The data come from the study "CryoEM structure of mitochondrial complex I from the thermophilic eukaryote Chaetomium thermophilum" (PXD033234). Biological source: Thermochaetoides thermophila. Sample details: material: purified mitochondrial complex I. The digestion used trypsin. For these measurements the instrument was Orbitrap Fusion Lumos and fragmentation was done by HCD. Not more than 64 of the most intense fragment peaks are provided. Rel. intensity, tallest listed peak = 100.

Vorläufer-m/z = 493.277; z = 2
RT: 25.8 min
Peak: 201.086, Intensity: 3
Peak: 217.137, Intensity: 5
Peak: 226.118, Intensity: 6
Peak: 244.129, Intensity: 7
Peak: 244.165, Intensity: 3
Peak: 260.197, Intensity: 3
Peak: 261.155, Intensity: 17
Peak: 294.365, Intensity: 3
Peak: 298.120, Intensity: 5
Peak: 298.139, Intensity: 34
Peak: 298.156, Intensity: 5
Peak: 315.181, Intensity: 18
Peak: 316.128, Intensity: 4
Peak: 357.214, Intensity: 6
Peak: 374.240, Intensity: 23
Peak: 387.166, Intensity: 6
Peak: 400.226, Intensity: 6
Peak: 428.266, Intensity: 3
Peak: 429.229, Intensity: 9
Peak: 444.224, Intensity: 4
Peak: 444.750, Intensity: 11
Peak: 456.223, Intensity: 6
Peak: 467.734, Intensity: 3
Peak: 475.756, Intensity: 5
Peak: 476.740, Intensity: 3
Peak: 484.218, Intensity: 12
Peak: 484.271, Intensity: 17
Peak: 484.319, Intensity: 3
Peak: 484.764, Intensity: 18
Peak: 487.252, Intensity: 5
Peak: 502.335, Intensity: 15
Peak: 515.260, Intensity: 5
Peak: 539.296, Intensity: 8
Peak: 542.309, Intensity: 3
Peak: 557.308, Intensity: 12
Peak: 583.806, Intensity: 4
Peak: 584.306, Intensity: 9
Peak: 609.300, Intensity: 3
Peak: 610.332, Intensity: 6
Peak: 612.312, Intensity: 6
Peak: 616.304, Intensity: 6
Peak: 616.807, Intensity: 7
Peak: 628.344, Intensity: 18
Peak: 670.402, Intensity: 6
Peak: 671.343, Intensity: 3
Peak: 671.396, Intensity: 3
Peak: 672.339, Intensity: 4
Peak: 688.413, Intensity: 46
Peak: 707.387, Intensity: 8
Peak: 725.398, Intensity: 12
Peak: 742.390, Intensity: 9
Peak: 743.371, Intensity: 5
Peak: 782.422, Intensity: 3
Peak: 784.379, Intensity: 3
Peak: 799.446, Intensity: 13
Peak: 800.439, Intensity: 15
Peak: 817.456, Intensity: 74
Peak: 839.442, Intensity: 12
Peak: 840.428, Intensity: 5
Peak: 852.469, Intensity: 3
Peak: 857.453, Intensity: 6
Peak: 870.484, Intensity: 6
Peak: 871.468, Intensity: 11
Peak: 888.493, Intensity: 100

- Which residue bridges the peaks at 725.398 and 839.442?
  Measured gap 114.044 versus residue mass 114.043: a match to asparagine (N).

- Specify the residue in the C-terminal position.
  K = lysine.

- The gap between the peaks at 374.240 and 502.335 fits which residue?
  The gap comes to 128.095. The residue that fits is lysine (K), residue mass 128.095.

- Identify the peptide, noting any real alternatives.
  PAEWKLNK, almost certain

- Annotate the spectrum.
  201.09 = int. AE, 244.13 = y2-NH3+, 261.16 = y2+, 298.12 = int. EW-H2O, 298.14 = b3+, 315.18 = int. WK, 316.13 = int. EW, 357.21 = y3-NH3+, 374.24 = y3+, 387.17 = int. AEW, 400.23 = y6-H2O++, 428.27 = int. WKL, 444.22 = int. EWK, 444.75 = y7++, 456.22 = a4+, 484.22 = b4+, 484.27 = prec-H2O++, 484.76 = prec-NH3++, 502.34 = y4+, 515.26 = int. AEWK, 542.31 = int. WKLN, 557.31 = int. EWKL, 612.31 = b5+, 688.41 = y5+, 707.39 = b6-H2O+, 725.40 = b6+, 799.45 = y6-H2O+, 817.46 = y6+, 839.44 = b7+, 870.48 = y7-H2O+, 871.47 = y7-NH3+, 888.49 = y7+

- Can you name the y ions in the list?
  y2, y3, y4, y5, y6 and y7.

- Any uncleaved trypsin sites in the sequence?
  Yes, 1: after K5.

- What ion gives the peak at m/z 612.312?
  m/z 612.312 is assigned as b5+, that is, the first 5 residues (PAEWK), charge 1+.

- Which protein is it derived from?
  NADH-ubiquinone oxidoreductase (CTHT_0010950, G0S0R3, Chaetomium thermophilum), residues 114 to 121.